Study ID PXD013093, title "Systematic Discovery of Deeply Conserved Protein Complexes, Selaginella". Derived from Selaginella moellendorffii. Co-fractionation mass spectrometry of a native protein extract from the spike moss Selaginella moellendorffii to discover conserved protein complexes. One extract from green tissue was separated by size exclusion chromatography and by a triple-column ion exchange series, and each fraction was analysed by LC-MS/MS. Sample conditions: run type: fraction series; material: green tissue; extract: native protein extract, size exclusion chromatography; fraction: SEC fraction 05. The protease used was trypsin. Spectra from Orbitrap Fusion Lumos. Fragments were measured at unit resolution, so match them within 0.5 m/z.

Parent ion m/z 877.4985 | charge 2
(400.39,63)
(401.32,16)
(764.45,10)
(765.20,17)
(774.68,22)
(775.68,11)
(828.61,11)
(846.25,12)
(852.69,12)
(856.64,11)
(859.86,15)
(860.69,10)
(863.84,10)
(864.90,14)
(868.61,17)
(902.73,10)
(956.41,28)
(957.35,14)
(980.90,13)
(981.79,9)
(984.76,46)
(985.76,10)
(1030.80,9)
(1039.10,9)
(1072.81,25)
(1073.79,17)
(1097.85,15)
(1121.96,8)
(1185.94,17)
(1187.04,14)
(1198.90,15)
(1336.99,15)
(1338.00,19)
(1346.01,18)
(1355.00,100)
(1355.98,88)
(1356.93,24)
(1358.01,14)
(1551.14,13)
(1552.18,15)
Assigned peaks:
  400.39 y4
  774.68 y8
  902.73 y9
  1072.81 y11
  1185.94 y12
  852.69 b9
  980.90 b10
  1355.00 b14
  1551.14 b16
  1336.99 b14-H2O
  1338.00 b14-NH3
  868.61 precursor-H2O++
  401.32 y4 isotope
  775.68 y8 isotope
  981.79 b10 isotope
  1073.79 y11 isotope
  1187.04 y12 isotope
  1355.98 b14 isotope
  1552.18 b16 isotope
Peptide call: ILGLGDLGLQGM[Oxidation]GIPVGK
Confidence: 0.90
Also possible: none
Modifications: oxidation on M12
Formula: C78H136N20O23S
Calculated mass: 1752.9808 Da
Error: +0.9 ppm
Neutral mass: 1752.982 Da
Stretches of unproven order: I1-D6, G8-L9, G11-I14, P15-V16, G17-K18